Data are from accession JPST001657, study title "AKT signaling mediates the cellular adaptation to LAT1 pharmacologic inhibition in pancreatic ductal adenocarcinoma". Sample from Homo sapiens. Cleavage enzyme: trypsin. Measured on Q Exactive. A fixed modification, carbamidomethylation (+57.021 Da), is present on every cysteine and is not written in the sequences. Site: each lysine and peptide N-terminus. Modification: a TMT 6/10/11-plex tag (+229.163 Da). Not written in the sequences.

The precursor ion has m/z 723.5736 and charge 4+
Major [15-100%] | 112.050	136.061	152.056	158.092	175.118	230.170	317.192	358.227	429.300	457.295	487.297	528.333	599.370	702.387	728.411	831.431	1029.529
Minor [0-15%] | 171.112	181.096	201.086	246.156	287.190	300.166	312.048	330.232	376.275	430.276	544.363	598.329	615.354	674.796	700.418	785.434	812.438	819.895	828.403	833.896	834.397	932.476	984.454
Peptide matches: {"GAVAAEGAS(+79.97)DT(+79.97)EREEPTESQGLAAR": 0.98}
Chemical formula: C108[13C]4H186N33[15N]O51P2 | Theoretical neutral mass: 2890.2586 Da | Mass error: +2.3 ppm | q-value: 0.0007 | Organism: Homo sapiens
Marked peaks:
* 175.118 = y1
* 246.156 = y2
* 317.192 = y3
* 430.276 = y4
* 487.297 = y5
* 615.354 = y6
* 702.387 = y7
* 831.431 = y8
* 932.476 = y9
* 1029.529 = y10
* 287.190 = b1
* 358.227 = b2
* 457.295 = b3
* 528.333 = b4
* 599.370 = b5
* 728.411 = b6
* 785.434 = b7
* 158.092 = y1-NH3
* 300.166 = y3-NH3
* 598.329 = y6-NH3
* 828.403 = y15-H3PO4++
* 330.232 = a2
* 429.300 = a3
* 700.418 = a6
* 171.112 = int. AV
* 201.086 = int. AE
* 230.170 = tag ion